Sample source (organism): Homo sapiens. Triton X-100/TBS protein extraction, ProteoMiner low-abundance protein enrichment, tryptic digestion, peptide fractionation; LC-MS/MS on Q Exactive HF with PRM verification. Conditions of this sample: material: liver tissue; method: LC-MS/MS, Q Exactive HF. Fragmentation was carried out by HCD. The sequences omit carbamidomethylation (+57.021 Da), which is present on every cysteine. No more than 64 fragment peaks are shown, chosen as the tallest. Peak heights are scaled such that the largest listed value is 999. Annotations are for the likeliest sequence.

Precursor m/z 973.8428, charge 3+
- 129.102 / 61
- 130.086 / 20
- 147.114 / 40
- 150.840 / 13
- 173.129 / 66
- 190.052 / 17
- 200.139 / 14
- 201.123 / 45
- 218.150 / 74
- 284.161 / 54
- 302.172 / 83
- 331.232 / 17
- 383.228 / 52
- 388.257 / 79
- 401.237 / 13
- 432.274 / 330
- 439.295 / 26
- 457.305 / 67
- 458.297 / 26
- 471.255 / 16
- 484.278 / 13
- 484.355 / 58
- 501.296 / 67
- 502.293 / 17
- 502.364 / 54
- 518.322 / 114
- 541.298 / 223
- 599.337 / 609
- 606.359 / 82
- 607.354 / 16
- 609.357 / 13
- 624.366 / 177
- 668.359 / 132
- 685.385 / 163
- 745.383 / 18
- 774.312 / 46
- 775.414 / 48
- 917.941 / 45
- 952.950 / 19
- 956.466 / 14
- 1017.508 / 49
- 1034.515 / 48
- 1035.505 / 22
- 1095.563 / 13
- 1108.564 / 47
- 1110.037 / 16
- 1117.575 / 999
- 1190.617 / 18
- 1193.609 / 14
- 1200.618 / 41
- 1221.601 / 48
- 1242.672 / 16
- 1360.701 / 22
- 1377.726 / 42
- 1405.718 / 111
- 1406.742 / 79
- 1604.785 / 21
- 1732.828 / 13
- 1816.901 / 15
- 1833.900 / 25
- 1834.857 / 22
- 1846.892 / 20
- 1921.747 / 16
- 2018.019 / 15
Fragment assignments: y1 +K (147.114), y2 +A (218.150), y3 +L (331.232), y4 +G (388.257), y10 (1034.515), y11 +R (1190.617), y13 +GI (1360.701), y14^2+ +E (745.383), y15 +D (1604.785), y16 +Q (1732.828), y17 +T (1833.900), y19^2+ +TV (1017.508), y21^2+ +SI (1117.575), y1-H2O (129.102), y1-NH3 (130.086), y2-H2O (200.139), y2-NH3 (201.123), y17-NH3 (1816.901), y21-H2O^2+ (1108.564), b22-NH3^2+ (1193.609), internal SIT-H2O (284.161), internal SIT (302.172), internal SITV (401.237)
Sequence: DKGTKRSITVTQDEGIRPSTTMEGLAK
Confidence: almost certain, 99%
Chemical formula: C121H211N37O44S; Calculated monoisotopic mass: 2918.5131 Da; Mass error: -2.2 ppm; Matched intensity: 37%; Protein match: 3-ketoacyl-CoA thiolase, peroxisomal (ACAA1, P09110); Order not shown by the fragments: D1-R6, S7-I8, T9-V10, G15-I16, P18-E23